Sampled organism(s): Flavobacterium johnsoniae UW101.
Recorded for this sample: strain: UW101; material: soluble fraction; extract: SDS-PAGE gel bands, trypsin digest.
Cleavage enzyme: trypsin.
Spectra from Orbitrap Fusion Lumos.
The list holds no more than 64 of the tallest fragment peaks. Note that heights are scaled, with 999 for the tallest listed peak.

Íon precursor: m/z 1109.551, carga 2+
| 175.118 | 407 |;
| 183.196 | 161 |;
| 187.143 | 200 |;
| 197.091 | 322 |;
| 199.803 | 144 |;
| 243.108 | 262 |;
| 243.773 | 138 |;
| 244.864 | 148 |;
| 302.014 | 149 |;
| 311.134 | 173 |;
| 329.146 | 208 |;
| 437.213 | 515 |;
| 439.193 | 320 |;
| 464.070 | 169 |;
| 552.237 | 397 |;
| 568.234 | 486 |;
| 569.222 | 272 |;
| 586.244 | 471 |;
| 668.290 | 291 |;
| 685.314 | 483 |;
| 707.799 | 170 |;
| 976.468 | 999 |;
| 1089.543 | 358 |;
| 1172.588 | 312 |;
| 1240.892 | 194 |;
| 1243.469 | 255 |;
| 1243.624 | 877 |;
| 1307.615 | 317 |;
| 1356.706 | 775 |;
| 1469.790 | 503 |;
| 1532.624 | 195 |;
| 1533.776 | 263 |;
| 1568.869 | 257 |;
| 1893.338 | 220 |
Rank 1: (+42.01)-TANQEVLLAM(+15.99)LPVLDDFDR (moderate, 75%)
Peak assignments:
y(1): 175.12
b(2)-H2O: 197.09
int. NQ: 243.11
b(3)-H2O: 311.13
b(3): 329.15
y(3): 437.21
b(4)-H2O: 439.19
y(4): 552.24
b(5)-H2O: 568.23
b(5)-NH3: 569.22
b(5): 586.24
b(6)-NH3: 668.29
b(6): 685.31
y(8): 976.47
y(9): 1089.54
y(10)-CH4SO: 1172.59
y(11)-CH4SO: 1243.62
y(11): 1307.62
y(12)-CH4SO: 1356.71
y(13)-CH4SO: 1469.79
y(13): 1533.78
y(14)-CH4SO: 1568.87